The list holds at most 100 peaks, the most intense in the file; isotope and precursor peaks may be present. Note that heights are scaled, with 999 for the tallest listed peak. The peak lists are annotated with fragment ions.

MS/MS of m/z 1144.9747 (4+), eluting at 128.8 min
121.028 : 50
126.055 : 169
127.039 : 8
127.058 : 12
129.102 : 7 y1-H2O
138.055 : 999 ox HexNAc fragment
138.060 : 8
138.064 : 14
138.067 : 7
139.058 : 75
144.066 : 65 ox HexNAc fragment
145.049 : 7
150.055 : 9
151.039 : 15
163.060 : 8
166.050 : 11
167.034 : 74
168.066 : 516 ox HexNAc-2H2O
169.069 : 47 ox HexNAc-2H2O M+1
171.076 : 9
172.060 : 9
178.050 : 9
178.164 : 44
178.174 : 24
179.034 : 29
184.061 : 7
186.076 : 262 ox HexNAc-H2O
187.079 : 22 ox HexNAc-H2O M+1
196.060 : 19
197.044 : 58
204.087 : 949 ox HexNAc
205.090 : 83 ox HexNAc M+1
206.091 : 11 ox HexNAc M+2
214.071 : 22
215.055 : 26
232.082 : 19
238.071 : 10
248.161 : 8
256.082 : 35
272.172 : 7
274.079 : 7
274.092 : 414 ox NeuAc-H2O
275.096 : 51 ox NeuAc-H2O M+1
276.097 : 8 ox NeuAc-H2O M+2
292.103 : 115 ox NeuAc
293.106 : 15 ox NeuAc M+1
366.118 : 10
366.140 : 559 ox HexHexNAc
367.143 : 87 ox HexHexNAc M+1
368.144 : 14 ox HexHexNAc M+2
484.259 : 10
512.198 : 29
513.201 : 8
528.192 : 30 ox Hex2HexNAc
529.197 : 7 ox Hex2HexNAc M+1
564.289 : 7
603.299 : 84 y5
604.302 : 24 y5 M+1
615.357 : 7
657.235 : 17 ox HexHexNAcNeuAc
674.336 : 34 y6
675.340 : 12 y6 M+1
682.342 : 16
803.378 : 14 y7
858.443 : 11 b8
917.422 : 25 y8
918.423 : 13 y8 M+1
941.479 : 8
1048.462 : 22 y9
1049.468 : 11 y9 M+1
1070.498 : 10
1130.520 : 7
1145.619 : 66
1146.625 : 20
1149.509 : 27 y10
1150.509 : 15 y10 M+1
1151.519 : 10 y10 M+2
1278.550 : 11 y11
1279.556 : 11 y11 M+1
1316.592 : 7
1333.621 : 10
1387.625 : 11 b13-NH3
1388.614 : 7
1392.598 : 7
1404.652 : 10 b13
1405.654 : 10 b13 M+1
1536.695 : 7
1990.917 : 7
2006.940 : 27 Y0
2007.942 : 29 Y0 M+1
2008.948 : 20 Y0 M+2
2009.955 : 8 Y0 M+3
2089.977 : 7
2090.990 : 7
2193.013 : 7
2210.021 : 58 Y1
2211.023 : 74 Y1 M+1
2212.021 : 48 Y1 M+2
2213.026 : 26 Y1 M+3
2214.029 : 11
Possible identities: {"AVISMLNETMNEAPEETK, glycosylated (about 2570 Da of glycan, composition uncertain)": "90%"}
Measured neutral mass: 4575.870 Da

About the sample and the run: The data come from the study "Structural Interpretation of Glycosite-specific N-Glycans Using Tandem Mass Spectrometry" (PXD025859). Sample details: organism: Mus musculus; material: brain; treatment: untreated; extract: C18 desalting, MAX then HILIC glycopeptide enrichment. The protein sample was treated with trypsin for digestion. Instrument and fragmentation method: Orbitrap Fusion Lumos, HCD.